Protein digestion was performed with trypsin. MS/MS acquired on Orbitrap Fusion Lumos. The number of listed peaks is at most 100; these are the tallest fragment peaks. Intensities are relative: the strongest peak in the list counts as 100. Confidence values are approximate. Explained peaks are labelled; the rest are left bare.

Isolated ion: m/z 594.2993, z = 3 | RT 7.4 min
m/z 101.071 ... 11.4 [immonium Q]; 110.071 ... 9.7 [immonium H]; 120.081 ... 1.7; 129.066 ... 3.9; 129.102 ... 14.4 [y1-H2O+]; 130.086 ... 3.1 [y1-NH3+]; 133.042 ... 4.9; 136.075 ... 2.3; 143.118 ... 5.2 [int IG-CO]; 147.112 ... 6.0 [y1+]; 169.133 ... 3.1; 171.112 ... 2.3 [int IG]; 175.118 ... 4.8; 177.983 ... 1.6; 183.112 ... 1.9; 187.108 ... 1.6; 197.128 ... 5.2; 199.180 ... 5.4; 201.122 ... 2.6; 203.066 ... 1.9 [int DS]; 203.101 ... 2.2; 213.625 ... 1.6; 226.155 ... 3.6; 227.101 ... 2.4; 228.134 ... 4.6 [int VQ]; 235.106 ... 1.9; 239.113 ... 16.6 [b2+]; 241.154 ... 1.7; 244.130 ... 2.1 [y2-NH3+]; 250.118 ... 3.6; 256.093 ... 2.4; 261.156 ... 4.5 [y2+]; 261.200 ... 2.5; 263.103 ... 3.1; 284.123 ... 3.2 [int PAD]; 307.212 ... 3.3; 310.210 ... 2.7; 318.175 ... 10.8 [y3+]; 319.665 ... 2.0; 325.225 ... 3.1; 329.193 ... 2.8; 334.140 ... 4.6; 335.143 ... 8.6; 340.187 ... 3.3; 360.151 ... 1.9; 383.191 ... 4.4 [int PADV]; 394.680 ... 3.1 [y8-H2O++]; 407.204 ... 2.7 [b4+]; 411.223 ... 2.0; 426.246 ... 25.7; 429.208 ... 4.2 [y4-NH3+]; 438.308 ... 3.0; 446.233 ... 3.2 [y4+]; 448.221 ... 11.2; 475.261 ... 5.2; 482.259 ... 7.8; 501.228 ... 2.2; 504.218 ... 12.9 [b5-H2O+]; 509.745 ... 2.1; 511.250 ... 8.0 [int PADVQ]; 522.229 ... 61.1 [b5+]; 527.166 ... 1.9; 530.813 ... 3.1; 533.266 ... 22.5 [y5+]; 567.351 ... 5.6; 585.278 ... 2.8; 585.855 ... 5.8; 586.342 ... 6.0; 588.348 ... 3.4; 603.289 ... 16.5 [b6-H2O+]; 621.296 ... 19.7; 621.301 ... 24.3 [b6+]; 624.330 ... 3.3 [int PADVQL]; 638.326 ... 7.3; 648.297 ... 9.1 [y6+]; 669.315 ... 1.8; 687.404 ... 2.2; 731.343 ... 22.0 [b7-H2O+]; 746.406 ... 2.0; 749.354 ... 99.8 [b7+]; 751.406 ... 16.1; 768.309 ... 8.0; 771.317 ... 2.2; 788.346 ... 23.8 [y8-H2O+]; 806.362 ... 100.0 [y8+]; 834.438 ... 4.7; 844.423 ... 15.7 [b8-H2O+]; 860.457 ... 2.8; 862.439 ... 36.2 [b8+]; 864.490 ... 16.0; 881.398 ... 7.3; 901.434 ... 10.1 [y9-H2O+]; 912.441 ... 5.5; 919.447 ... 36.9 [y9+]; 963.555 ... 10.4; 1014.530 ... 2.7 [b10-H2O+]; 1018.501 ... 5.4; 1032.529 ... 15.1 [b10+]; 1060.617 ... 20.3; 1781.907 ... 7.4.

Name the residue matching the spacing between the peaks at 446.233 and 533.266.
Between the peaks lies a gap of 87.033, matching serine (S), for which the residue mass is 87.032.

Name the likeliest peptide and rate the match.
  HTPADVQLIGTDSQGNK (confidence 0.99)

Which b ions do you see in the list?
b2, b4, b5, b6, b7, b8 and b10.

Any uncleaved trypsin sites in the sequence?
The peptide contains none.

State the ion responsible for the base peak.
The ion at m/z 806.362 is y8+, corresponding to the last 8 residues (GTDSQGNK), charge 1+.